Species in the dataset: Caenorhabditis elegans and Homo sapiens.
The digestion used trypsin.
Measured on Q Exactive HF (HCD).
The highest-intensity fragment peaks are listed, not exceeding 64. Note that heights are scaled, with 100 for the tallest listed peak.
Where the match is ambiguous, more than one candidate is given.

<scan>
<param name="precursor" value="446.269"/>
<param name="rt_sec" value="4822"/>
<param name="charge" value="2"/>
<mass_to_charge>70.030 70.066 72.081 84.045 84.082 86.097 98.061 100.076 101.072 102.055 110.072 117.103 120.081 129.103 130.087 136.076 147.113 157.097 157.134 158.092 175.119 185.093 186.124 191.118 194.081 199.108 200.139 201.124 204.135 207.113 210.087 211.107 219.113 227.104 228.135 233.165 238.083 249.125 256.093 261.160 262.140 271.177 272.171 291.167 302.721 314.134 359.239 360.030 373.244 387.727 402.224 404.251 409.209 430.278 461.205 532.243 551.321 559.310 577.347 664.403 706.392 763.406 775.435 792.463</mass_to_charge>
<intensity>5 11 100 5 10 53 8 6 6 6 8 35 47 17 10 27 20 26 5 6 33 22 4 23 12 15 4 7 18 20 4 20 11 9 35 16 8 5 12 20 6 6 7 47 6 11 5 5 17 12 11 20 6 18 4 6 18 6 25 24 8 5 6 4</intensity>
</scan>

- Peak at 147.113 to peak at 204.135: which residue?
  Here the gap is 57.022, a match for glycine (G) with its residue mass of 57.021.

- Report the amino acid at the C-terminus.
  Lysine (K)

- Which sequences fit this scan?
  VQIFLSGK [secure]

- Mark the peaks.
  72.08: imm V
84.05: imm Q-NH3
84.08: imm K-NH3
86.10: imm L/I
101.07: imm Q
120.08: imm F
129.10: y1-H2O
130.09: y1-NH3
147.11: y1
186.12: y2-H2O
200.14: a2
201.12: int(LS)
204.14: y2
211.11: b2-NH3
228.14: b2
233.17: int(IF-CO)
261.16: int(IF)
291.17: y3
387.73: y7-H2O++
404.25: y4
551.32: y5
664.40: y6
775.44: y7-NH3
792.46: y7